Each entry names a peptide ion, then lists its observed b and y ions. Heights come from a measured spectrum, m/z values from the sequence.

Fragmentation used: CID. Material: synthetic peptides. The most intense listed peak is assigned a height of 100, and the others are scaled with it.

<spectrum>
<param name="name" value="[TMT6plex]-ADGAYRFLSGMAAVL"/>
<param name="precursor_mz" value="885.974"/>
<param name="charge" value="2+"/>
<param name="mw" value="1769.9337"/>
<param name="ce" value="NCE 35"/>
<mass_to_charge>301.207 416.234 544.293 562.309 605.825 634.335 699.856 707.356 735.874 761.423 770.893 820.427 863.457 1123.610 1210.642 1227.655 1355.714 1398.704 1469.741 1470.741 1540.778</mass_to_charge>
<ab>1.0 10.0 2.0 1.0 1.0 6.0 15.0 4.0 38.0 1.0 100.0 52.0 4.0 2.0 1.0 1.0 13.0 1.0 1.0 3.0 3.0</ab>
<assignment>"b1" "b2" "b4" "b8^2" "b9^2" "b10^2" "b11^2" "b5" "y14^2" "y8" "b13^2" "b14^2" "b6" "b8" "b9" "y11" "y13" "b11" "b12" "y14" "b13"</assignment>
</spectrum>

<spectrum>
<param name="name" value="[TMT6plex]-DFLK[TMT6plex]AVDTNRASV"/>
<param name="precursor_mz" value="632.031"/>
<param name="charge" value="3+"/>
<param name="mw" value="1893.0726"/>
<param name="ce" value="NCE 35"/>
<mass_to_charge>273.653 345.197 481.807 492.266 517.326 546.299 566.860 605.350 624.374 645.372 647.347 674.897 701.914 731.919 762.374 775.449 861.442 889.004 932.480</mass_to_charge>
<ab>1.6 12.7 25.4 3.2 27.0 3.2 39.7 6.3 100.0 6.3 58.7 6.3 7.9 14.3 11.1 42.8 19.0 1.6 6.3</ab>
<assignment>"y5^2" "b1" "b4^2" "b2" "b5^2" "y5" "b6^2" "b3" "b7^2" "y10^2" "y6" "b8^2" "y11^2" "b9^2" "y7" "y12^2" "y8" "b12^2" "y9"</assignment>
</spectrum>

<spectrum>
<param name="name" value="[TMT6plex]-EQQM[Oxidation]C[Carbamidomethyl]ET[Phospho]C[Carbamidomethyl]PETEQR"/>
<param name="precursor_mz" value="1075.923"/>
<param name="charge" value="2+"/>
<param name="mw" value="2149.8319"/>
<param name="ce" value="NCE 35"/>
<mass_to_charge>303.178 359.213 432.220 460.201 487.271 533.268 615.330 662.310 759.363 762.365 768.762 919.394 922.396 1051.439 1100.408 1232.453 1392.483 1536.516 1618.579 1976.727</mass_to_charge>
<ab>3.0 12.0 5.0 3.0 10.0 25.0 18.0 2.0 77.0 7.0 1.0 100.0 12.0 11.0 5.0 7.0 4.0 1.0 3.0 1.0</ab>
<assignment>"y2" "b1" "y3" "y7^2" "b2" "y4" "b3" "y5" "y6" "b4" "y11^2" "y7" "b5" "b6" "y8" "b7" "b8" "y11" "b10" "b13"</assignment>
</spectrum>

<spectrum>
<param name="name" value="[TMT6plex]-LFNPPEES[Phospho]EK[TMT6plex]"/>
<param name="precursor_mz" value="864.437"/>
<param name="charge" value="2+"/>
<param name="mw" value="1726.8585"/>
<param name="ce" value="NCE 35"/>
<mass_to_charge>343.254 376.276 465.705 490.323 505.318 514.231 562.757 604.366 672.317 693.313 701.418 798.471 801.359 927.514 930.402 1027.455 1056.556 1124.507 1223.555 1238.550 1352.597 1385.619</mass_to_charge>
<ab>10.0 27.0 3.0 12.0 100.0 3.0 4.0 59.0 10.0 8.0 6.0 10.0 23.0 5.0 4.0 19.0 6.0 28.0 3.0 4.0 5.0 6.0</ab>
<assignment>"b1" "y1" "y5^2" "b2" "y2" "y6^2" "y7^2" "b3" "y3" "y9^2" "b4" "b5" "y4" "b6" "y5" "y6" "b7" "y7" "b8" "y8" "b9" "y9"</assignment>
</spectrum>

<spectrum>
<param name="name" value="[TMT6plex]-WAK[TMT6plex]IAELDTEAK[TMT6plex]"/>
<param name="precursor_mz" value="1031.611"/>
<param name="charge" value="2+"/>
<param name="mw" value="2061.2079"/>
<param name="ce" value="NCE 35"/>
<mass_to_charge>376.276 416.250 447.313 487.287 576.355 579.358 635.900 677.403 693.413 743.937 788.472 792.430 808.458 823.990 843.977 844.545 905.514 957.629 1034.557 1105.594 1157.708 1218.678 1270.792 1385.819 1486.867 1575.936 1615.910 1646.973 1686.947</mass_to_charge>
<ab>15.0 7.0 33.0 6.0 5.0 4.0 1.0 100.0 16.0 3.0 11.0 20.0 7.0 24.0 9.0 55.0 29.0 47.0 1.0 43.0 39.0 26.0 15.0 98.0 5.0 11.0 22.0 13.0 12.0</ab>
<assignment>"y1" "b1" "y2" "b2" "y3" "b6^2" "b7^2" "y4" "b8^2" "b9^2" "y10^2" "y5" "b10^2" "y11^2" "b11^2" "b3" "y6" "b4" "y7" "y8" "b6" "y9" "b7" "b8" "b9" "y10" "b10" "y11" "b11"</assignment>
</spectrum>

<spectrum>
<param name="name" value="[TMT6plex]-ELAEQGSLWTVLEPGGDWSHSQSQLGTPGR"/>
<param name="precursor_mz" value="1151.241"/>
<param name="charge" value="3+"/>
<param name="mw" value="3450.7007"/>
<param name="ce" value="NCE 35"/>
<mass_to_charge>329.193 359.213 430.241 472.297 487.262 543.334 584.297 600.346 627.813 672.377 720.853 728.405 778.366 800.435 806.877 815.437 835.388 857.457 883.914 943.496 944.489 948.435 1004.977 1030.528 1054.511 1057.573 1105.035 1167.587 1198.075 1211.597 1243.652 1254.619 1298.133 1319.143 1326.644 1344.700 1362.659 1390.673 1426.688 1440.698 1443.768 1483.230 1490.713 1511.741 1555.725 1556.852 1562.265 1610.791 1612.746 1639.302 1669.768 1685.895 1766.820 1895.863 1896.990</mass_to_charge>
<ab>3.0 4.0 3.0 7.0 9.0 9.0 4.0 9.0 4.0 18.0 10.0 5.0 3.0 12.0 5.0 17.0 6.0 8.0 100.0 9.0 23.0 6.0 12.0 26.0 6.0 40.0 12.0 13.0 19.0 4.0 20.0 13.0 2.0 6.0 11.0 11.0 1.0 2.0 13.0 8.0 9.0 7.0 6.0 3.0 1.0 21.0 4.0 2.0 5.0 2.0 7.0 43.0 56.0 8.0 4.0</ab>
<assignment>"y3" "b1" "y4" "b2" "y5" "b3" "y11^2" "y6" "y12^2" "b4" "y13^2" "y7" "y14^2" "b5" "y15^2" "y8" "y16^2" "b6" "y17^2" "y9" "b7" "y18^2" "y19^2" "y10" "y20^2" "b8" "y21^2" "y11" "y22^2" "b20^2" "b9" "y12" "y24^2" "b22^2" "y25^2" "b10" "b23^2" "y26^2" "b24^2" "y13" "b11" "b25^2" "y28^2" "b26^2" "y14" "b12" "b27^2" "b28^2" "y15" "b29^2" "y16" "b13" "y17" "y18" "b16"</assignment>
</spectrum>

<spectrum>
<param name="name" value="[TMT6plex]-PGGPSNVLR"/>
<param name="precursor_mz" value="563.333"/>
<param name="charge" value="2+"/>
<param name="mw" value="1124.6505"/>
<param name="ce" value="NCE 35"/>
<mass_to_charge>175.119 288.203 343.203 384.244 387.271 441.266 501.314 625.351 685.399 739.394 742.421 799.442 838.462 951.546</mass_to_charge>
<ab>35.7 7.1 64.3 21.4 7.1 35.7 14.3 7.1 28.6 57.1 28.6 21.4 78.6 100.0</ab>
<assignment>"y1" "y2" "y6^2" "b2" "y3" "b3" "y4" "b5" "y6" "b6" "y7" "y8" "b7" "b8"</assignment>
</spectrum>

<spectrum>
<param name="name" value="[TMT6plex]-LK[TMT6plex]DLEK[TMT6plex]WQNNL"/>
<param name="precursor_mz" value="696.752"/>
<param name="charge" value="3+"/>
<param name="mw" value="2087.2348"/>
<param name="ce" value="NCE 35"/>
<mass_to_charge>343.254 350.760 408.273 464.815 488.246 529.337 580.817 637.359 674.326 707.965 801.005 815.539 865.034 873.501 922.056 928.623 979.077 1031.583 1057.666 1160.626 1273.710</mass_to_charge>
<ab>7.5 7.5 100.0 7.5 5.0 22.5 2.5 5.0 17.5 20.0 20.0 10.0 20.0 10.0 22.5 2.5 5.0 10.0 5.0 2.5 17.5</ab>
<assignment>"b1" "b2^2" "b3^2" "b4^2" "y4" "b5^2" "y7^2" "y8^2" "y5" "b6^2" "b7^2" "b3" "b8^2" "y10^2" "b9^2" "b4" "b10^2" "y6" "b5" "y7" "y8"</assignment>
</spectrum>

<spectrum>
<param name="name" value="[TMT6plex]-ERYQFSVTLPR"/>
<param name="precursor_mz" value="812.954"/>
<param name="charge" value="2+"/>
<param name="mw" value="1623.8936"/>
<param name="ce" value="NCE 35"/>
<mass_to_charge>272.172 359.213 385.256 474.269 477.256 486.303 515.314 520.772 555.801 570.306 585.372 620.830 633.851 672.404 677.372 678.377 725.898 806.436 819.472 947.531 953.504 1040.536 1110.594 1139.605 1240.652 1266.695 1353.736 1450.789</mass_to_charge>
<ab>10.0 8.0 5.0 3.0 2.0 6.0 12.0 11.0 2.0 13.0 7.0 49.0 100.0 10.0 53.0 6.0 23.0 5.0 8.0 15.0 6.0 5.0 44.0 14.0 18.0 3.0 45.0 19.0</ab>
<assignment>"y2" "b1" "y3" "y8^2" "b5^2" "y4" "b2" "b6^2" "y9^2" "b7^2" "y5" "b8^2" "y10^2" "y6" "b9^2" "b3" "b10^2" "b4" "y7" "y8" "b5" "b6" "y9" "b7" "b8" "y10" "b9" "b10"</assignment>
</spectrum>

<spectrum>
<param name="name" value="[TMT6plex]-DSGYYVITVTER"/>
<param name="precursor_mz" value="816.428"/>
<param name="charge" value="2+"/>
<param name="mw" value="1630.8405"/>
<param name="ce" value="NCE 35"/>
<mass_to_charge>304.162 345.197 405.209 432.229 489.251 504.278 605.325 644.333 652.314 718.409 914.446 980.541 1027.530 1128.578 1143.604 1200.626 1227.646 1287.658 1328.694 1457.736</mass_to_charge>
<ab>3.0 37.0 8.0 17.0 21.0 6.0 31.0 4.0 75.0 31.0 100.0 39.0 59.0 22.0 14.0 32.0 9.0 60.0 6.0 20.0</ab>
<assignment>"y2" "b1" "y3" "b2" "b3" "y4" "y5" "y11^2" "b4" "y6" "b6" "y8" "b7" "b8" "y9" "y10" "b9" "y11" "b10" "b11"</assignment>
</spectrum>

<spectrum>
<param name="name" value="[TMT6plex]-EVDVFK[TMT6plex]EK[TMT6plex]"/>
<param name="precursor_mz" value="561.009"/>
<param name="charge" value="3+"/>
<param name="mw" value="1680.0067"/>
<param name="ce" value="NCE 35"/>
<mass_to_charge>188.642 359.213 376.276 431.792 458.281 505.318 554.860 573.308 588.855 612.374 653.376 661.908 672.377 819.445 862.576 1009.645</mass_to_charge>
<ab>1.8 19.3 24.6 12.3 9.6 31.6 100.0 87.7 7.0 11.4 14.9 20.2 7.9 4.4 2.6 2.6</ab>
<assignment>"y1^2" "b1" "y1" "y3^2" "b2" "y2" "y5^2" "b3" "b6^2" "y6^2" "b7^2" "y7^2" "b4" "b5" "y3" "y4"</assignment>
</spectrum>

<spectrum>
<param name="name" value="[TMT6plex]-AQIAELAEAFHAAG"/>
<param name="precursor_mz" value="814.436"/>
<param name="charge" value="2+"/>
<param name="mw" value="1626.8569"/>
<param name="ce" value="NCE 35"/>
<mass_to_charge>301.207 355.172 429.266 502.241 542.350 573.278 613.387 702.321 705.883 741.401 742.430 773.358 776.920 855.514 886.442 926.551 1015.484 1055.593 1086.521 1126.631 1273.699 1327.664</mass_to_charge>
<ab>1.0 3.0 2.0 2.0 2.0 3.0 1.0 2.0 70.0 100.0 12.0 2.0 76.0 7.0 1.0 6.0 1.0 11.0 1.0 17.0 29.0 1.0</ab>
<assignment>"b1" "y4" "b2" "y5" "b3" "y6" "b4" "y7" "b11^2" "b12^2" "b5" "y8" "b13^2" "b6" "y9" "b7" "y10" "b8" "y11" "b9" "b10" "y13"</assignment>
</spectrum>

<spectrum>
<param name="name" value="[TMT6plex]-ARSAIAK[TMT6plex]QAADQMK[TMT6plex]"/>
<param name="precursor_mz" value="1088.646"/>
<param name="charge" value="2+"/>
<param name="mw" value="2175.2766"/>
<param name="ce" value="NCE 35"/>
<mass_to_charge>376.276 507.316 635.375 678.430 689.400 713.948 724.918 750.402 771.462 821.439 835.491 892.476 901.011 938.546 1426.889 1541.916 1801.016</mass_to_charge>
<ab>11.0 2.0 20.0 2.0 2.0 21.0 12.0 100.0 7.0 3.0 2.0 4.0 27.0 1.0 38.0 10.0 8.0</ab>
<assignment>"y1" "y2" "y3" "b9^2" "y8^2" "b10^2" "y9^2" "y4" "b11^2" "y5" "b12^2" "y6" "b13^2" "y13^2" "b10" "b11" "b13"</assignment>
</spectrum>

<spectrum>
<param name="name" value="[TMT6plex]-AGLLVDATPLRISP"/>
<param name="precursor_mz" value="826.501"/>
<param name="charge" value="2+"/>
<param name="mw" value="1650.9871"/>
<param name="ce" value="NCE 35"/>
<mass_to_charge>301.207 358.229 471.313 472.288 584.397 585.372 647.890 668.911 682.425 683.465 725.453 768.969 783.472 798.492 854.509 869.529 969.536 970.577 1068.605 1180.714 1181.689 1294.773 1351.794</mass_to_charge>
<ab>4.0 6.0 15.0 5.0 18.0 6.0 1.0 27.0 13.0 15.0 14.0 44.0 6.0 100.0 74.0 6.0 15.0 22.0 13.0 3.0 12.0 1.0 7.0</ab>
<assignment>"b1" "b2" "b3" "y4" "b4" "y5" "y12^2" "b11^2" "y6" "b5" "b12^2" "b13^2" "y7" "b6" "y8" "b7" "y9" "b8" "y10" "b10" "y11" "y12" "y13"</assignment>
</spectrum>